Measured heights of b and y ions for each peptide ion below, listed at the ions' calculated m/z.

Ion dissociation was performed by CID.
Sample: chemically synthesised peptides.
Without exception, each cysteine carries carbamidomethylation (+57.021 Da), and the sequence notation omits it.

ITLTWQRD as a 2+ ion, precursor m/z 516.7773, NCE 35
215.139 / 28.0% [b2]; 290.146 / 14.0% [y2]; 302.646 / 2.0% [y4++]; 328.223 / 3.0% [b3]; 353.169 / 2.0% [y5++]; 409.711 / 30.0% [y6++]; 418.204 / 30.0% [y3]; 429.271 / 18.0% [b4]; 450.259 / 62.0% [b7++]; 460.235 / 11.0% [y7++];
604.284 / 58.0% [y4]; 615.350 / 9.0% [b5]; 705.331 / 78.0% [y5]; 743.409 / 6.0% [b6]; 818.416 / 100.0% [y6]; 919.463 / 15.0% [y7]

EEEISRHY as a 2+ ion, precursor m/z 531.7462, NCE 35
182.081 / 13.0% [y1]; 259.092 / 11.0% [b2]; 281.640 / 1.0% [y4++]; 319.140 / 19.0% [y2]; 338.182 / 16.0% [y5++]; 388.135 / 16.0% [b3]; 402.704 / 37.0% [y6++]; 441.209 / 100.0% [b7++]; 467.225 / 36.0% [y7++]; 475.241 / 22.0% [y3];
501.219 / 5.0% [b4]; 562.273 / 95.0% [y4]; 588.251 / 1.0% [b5]; 675.357 / 46.0% [y5]; 744.352 / 24.0% [b6]; 804.400 / 41.0% [y6]; 881.411 / 22.0% [b7]

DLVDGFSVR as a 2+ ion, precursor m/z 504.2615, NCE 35
175.119 / 3.0% [y1]; 229.118 / 49.0% [b2]; 274.187 / 4.0% [y2]; 283.158 / 8.0% [y5++]; 328.187 / 32.0% [b3]; 361.219 / 19.0% [y3]; 390.206 / 11.0% [y7++]; 443.214 / 13.0% [b4]; 446.748 / 2.0% [y8++]; 508.288 / 1.0% [y4];
565.309 / 27.0% [y5]; 647.304 / 15.0% [b6]; 680.336 / 100.0% [y6]; 734.336 / 3.0% [b7]; 779.405 / 78.0% [y7]; 833.404 / 3.0% [b8]

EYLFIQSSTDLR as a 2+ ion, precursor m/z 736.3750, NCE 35
288.203 / 18.0% [y2]; 293.113 / 12.0% [b2]; 339.674 / 3.0% [y6++]; 403.230 / 10.0% [y3]; 406.197 / 13.0% [b3]; 460.246 / 4.0% [y8++]; 504.278 / 14.0% [y4]; 533.780 / 8.0% [y9++]; 553.266 / 26.0% [b4]; 590.322 / 28.0% [y10++];
591.310 / 35.0% [y5]; 666.350 / 28.0% [b5]; 671.854 / 9.0% [y11++]; 678.342 / 74.0% [y6]; 794.408 / 18.0% [b6]; 806.400 / 100.0% [y7]; 881.440 / 18.0% [b7]; 919.484 / 71.0% [y8]; 968.472 / 6.0% [b8]; 1066.553 / 46.0% [y9];
1069.520 / 6.0% [b9]; 1179.637 / 11.0% [y10]; 1184.547 / 11.0% [b10]; 1297.631 / 10.0% [b11]

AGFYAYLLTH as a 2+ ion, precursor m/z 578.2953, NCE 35
257.124 / 17.0% [y2]; 276.134 / 20.0% [b3]; 370.208 / 35.0% [y3]; 439.198 / 22.0% [b4]; 440.732 / 6.0% [y7++]; 483.293 / 41.0% [y4]; 510.235 / 54.0% [b5]; 514.266 / 61.0% [y8++]; 542.777 / 3.0% [y9++]; 646.356 / 100.0% [y5];
673.298 / 25.0% [b6]; 717.393 / 95.0% [y6]; 786.382 / 34.0% [b7]; 880.456 / 57.0% [y7]; 899.466 / 25.0% [b8]; 1000.514 / 5.0% [b9]; 1027.525 / 3.0% [y8]; 1084.546 / 2.0% [y9]

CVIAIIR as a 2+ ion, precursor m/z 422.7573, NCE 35
175.119 / 2.0% [y1]; 260.106 / 41.0% [b2]; 288.203 / 13.0% [y2]; 293.208 / 2.0% [y5++]; 373.190 / 16.0% [b3]; 401.287 / 11.0% [y3]; 444.228 / 5.0% [b4]; 472.324 / 35.0% [y4]; 557.312 / 6.0% [b5]; 585.408 / 100.0% [y5];
670.396 / 2.0% [b6]

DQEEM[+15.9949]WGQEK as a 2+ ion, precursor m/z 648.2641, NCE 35
244.093 / 36.3% [b2]; 276.155 / 15.0% [y2]; 373.135 / 21.3% [b3]; 404.214 / 13.7% [y3]; 461.235 / 77.5% [y4]; 462.200 / 13.7% [y7++]; 502.178 / 17.5% [b4]; 526.721 / 6.2% [y8++]; 590.751 / 6.2% [y9++]; 794.350 / 46.2% [y6];
835.293 / 28.8% [b6]; 892.314 / 11.2% [b7]; 923.393 / 66.3% [y7]; 1020.373 / 18.8% [b8]; 1052.435 / 100.0% [y8]; 1149.415 / 16.2% [b9]

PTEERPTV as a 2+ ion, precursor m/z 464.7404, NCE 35
199.108 / 22.0% [b2]; 316.187 / 10.0% [y3]; 328.150 / 5.0% [b3]; 355.677 / 1.0% [b6++]; 406.201 / 17.0% [b7++]; 416.214 / 10.0% [y7++]; 457.193 / 4.0% [b4]; 472.288 / 11.0% [y4]; 601.330 / 30.0% [y5]; 613.294 / 13.0% [b5];
730.373 / 100.0% [y6]; 811.394 / 2.0% [b7]; 831.421 / 51.0% [y7]

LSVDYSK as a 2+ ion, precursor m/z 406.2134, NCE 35
201.123 / 35.0% [b2]; 234.145 / 1.0% [y2]; 306.155 / 3.0% [y5++]; 397.208 / 56.0% [y3]; 415.219 / 3.0% [b4]; 512.235 / 19.0% [y4]; 611.304 / 100.0% [y5]; 698.336 / 37.0% [y6]

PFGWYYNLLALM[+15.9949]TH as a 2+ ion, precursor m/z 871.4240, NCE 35
257.124 / 4.3% [y2]; 302.150 / 14.5% [b3]; 404.160 / 30.4% [y3]; 407.728 / 1.4% [y7++]; 488.229 / 34.8% [b4]; 517.244 / 42.0% [y4]; 588.281 / 100.0% [y5]; 651.293 / 44.9% [b5]; 701.365 / 73.9% [y6]; 720.853 / 4.3% [y11++];
749.363 / 4.3% [y12++]; 814.356 / 68.1% [b6]; 822.898 / 13.0% [y13++]; 928.492 / 72.5% [y8]; 1041.483 / 29.0% [b8]; 1091.555 / 84.1% [y9]; 1154.567 / 40.6% [b9]; 1225.604 / 29.0% [b10]; 1254.619 / 88.4% [y10]; 1338.688 / 23.2% [b11];
1440.698 / 13.0% [y11]; 1485.724 / 10.1% [b12]; 1497.719 / 30.4% [y12]; 1586.771 / 7.2% [b13]

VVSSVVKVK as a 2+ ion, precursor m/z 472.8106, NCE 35
147.113 / 2.0% [y1]; 199.144 / 19.0% [b2]; 246.181 / 4.0% [y2]; 286.176 / 4.0% [b3]; 373.742 / 24.0% [y7++]; 374.276 / 11.0% [y3]; 423.276 / 15.0% [y8++]; 571.345 / 2.0% [b6]; 572.413 / 8.0% [y5]; 659.445 / 11.0% [y6];
699.440 / 1.0% [b7]; 746.477 / 100.0% [y7]; 798.508 / 6.0% [b8]; 845.545 / 3.0% [y8]